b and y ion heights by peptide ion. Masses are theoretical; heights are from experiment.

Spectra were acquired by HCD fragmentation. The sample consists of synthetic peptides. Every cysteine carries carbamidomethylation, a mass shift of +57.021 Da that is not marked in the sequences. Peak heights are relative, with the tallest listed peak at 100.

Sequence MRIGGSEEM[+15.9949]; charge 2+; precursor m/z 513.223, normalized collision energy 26
166.0532	80	y1
288.1489	15	b2
295.0958	16	y2
366.1789	2	b7^2+
401.2329	7	b3
424.1384	1	y3
430.7002	6	b8^2+
458.2544	5	b4
511.1704	3	y4
515.2759	10	b5
568.1919	2	y5
602.3079	16	b6
625.2134	4	y6
731.3505	65	b7
738.2974	9	y7
860.3931	100	b8
894.3986	3	y8

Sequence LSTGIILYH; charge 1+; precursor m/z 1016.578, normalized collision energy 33
156.0768	100	y1
319.1401	91	y2
359.1925	33	b4
432.2242	68	y3
472.2766	94	b5
545.3082	43	y4
585.3607	43	b6

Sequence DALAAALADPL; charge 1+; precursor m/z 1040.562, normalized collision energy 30
187.0713	4	b2
229.1547	29	y2
300.1554	33	b3
344.1816	5	y3
371.1925	50	b4
442.2296	76	b5
513.2667	100	b6
626.3508	32	b7
697.3879	8	b8

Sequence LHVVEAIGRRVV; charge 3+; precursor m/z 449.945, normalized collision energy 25
251.1503	26	b2
350.2187	4	b3
385.7534	4	y7^2+
450.2747	100	y8^2+
499.8089	19	y9^2+
549.3431	62	y10^2+
617.8726	4	y11^2+

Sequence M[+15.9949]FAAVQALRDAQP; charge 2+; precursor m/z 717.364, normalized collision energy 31
116.0706	45	y1
295.1111	95	b2
366.1482	100	b3
437.1853	53	b4
536.2537	11	b5
560.2844	15	b10^2+
586.2944	16	y5
595.8030	8	b11^2+
699.3784	17	y6
735.3494	7	b7
770.4155	34	y7
898.4741	60	y8
997.5425	55	y9
1004.5346	6	b9
1068.5796	59	y10
1119.5615	10	b10
1139.6167	46	y11
1190.5986	29	b11
1318.6572	22	b12

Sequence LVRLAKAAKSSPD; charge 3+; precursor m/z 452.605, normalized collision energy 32
134.0448	2	y1
185.1341	2	b3^2+
213.1598	5	b2
231.0975	100	y2
277.1947	2	b5^2+
318.1296	10	y3
338.1690	2	y7^2+
341.2421	9	b6^2+
369.2609	18	b3
376.7607	36	b7^2+
405.1616	1	y4
412.2793	5	b8^2+
476.3268	20	b9^2+
482.3449	14	b4
519.8428	8	b10^2+
533.2566	15	y5
553.3820	61	b5
563.3588	52	b11^2+
572.3276	11	y11^2+
604.2937	30	y6
621.8619	19	y12^2+
675.3308	34	y7
681.4770	28	b6
752.5141	3	b7
803.4258	4	y8
823.5512	7	b8
951.6462	1	b9

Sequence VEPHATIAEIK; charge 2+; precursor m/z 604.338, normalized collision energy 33
147.1128	22	y1
229.1183	17	b2
260.1969	36	y2
389.2395	2	y3
441.7558	59	y8^2+
460.2766	7	y4
463.2299	4	b4
490.2822	100	y9^2+
534.2671	4	b5
554.8035	1	y10^2+
573.3607	4	y5
635.3148	3	b6
674.4083	18	y6
745.4454	51	y7
748.3988	2	b7
819.4359	4	b8
882.5043	15	y8
948.4785	8	b9
979.5571	24	y9

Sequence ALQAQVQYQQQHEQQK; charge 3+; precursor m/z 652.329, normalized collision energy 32
147.1128	17	y1
185.1284	76	b2
275.1714	18	y2
313.1870	65	b3
335.1694	2	y5^2+
384.2242	21	b4
403.2299	16	y3
463.2279	5	y7^2+
512.2827	4	b5
527.2573	7	y8^2+
532.2725	30	y4
608.7889	56	y9^2+
611.3511	2	b6
669.3315	48	y5
672.8182	48	y10^2+
722.3524	89	y11^2+
786.3817	40	y12^2+
797.3900	21	y6
821.9003	100	y13^2+
885.9295	29	y14^2+
925.4486	29	y7
1053.5072	24	y8
1216.5706	46	y9
1344.6292	19	y10
1443.6975	10	y11

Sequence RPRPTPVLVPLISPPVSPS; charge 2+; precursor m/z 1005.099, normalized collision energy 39
203.1026	46	y2
254.1611	8	b2
290.1347	27	y3
410.2623	4	b3
486.2558	14	y5
508.8218	30	b9^2+
557.3482	36	b10^2+
583.3086	100	y6
613.8903	50	b11^2+
670.3406	2	y7
670.4323	13	b12^2+
713.9483	22	b13^2+
762.4747	11	b14^2+
804.4839	3	b7
811.0010	13	b15^2+
860.5353	8	b16^2+
904.0513	6	b17^2+
917.5679	5	b8
952.5776	3	b18^2+
1016.6364	16	b9
1226.7732	8	b11
1339.8573	8	b12
1426.8893	6	b13